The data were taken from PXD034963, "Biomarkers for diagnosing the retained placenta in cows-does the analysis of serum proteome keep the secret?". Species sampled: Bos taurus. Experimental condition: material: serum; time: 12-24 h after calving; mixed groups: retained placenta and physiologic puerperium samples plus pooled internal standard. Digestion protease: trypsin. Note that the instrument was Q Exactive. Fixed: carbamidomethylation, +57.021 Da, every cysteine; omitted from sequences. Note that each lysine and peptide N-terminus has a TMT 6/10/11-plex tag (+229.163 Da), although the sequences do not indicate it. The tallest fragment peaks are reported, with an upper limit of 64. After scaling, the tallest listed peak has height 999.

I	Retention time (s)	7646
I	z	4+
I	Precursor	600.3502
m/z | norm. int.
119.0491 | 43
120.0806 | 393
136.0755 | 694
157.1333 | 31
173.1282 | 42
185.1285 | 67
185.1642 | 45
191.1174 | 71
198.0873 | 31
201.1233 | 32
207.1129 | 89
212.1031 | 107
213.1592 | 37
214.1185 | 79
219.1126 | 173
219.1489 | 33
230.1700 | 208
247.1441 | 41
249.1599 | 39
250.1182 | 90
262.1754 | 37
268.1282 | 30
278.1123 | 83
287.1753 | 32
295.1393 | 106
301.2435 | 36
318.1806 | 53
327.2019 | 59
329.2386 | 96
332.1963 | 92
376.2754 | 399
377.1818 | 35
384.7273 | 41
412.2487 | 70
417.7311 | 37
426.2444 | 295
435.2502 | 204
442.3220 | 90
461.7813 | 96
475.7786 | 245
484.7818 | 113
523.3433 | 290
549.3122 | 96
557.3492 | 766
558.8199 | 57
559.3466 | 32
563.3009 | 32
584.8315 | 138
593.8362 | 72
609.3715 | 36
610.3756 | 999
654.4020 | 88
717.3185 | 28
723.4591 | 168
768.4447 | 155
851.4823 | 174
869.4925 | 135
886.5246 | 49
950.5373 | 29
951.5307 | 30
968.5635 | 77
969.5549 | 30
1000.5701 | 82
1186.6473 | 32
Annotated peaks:
- y1, 376.2754
- y2, 523.3433
- y2 2+, 262.1754
- y3, 610.3756
- y4, 723.4591
- y5, 886.5246
- y6, 1000.5701
- b1, 329.2386
- b2, 442.3220
- b3, 557.3492
- b4, 654.4020
- b5, 768.4447
- b6, 869.4925
- b7, 968.5635
- y5-NH3 2+, 435.2502
- b6-H2O, 851.4823
- b7-NH3, 951.5307
- a1, 301.2435
- internal AL-CO, 157.1333
- internal TV-CO, 173.1282
- internal AL, 185.1285
- internal LV-CO, 185.1642
- internal FA-CO, 191.1174
- internal TV, 201.1233
- internal PN, 212.1031
- internal LV, 213.1592
- internal VN, 214.1185
- internal FA, 219.1126
- internal VF-CO, 219.1489
- internal VF, 247.1441
- internal NY-CO, 250.1182
- internal NY, 278.1123
- internal VFA, 318.1806
- internal LVN, 327.2019
- internal FAL, 332.1963
- internal VNY, 377.1818
- F immonium, 120.0806
- Y immonium, 136.0755
- cleaved tag, 230.1700
Hits: {"VLDPNTVFALVNYISFK": "99%"}
Modified residues: only the fixed ones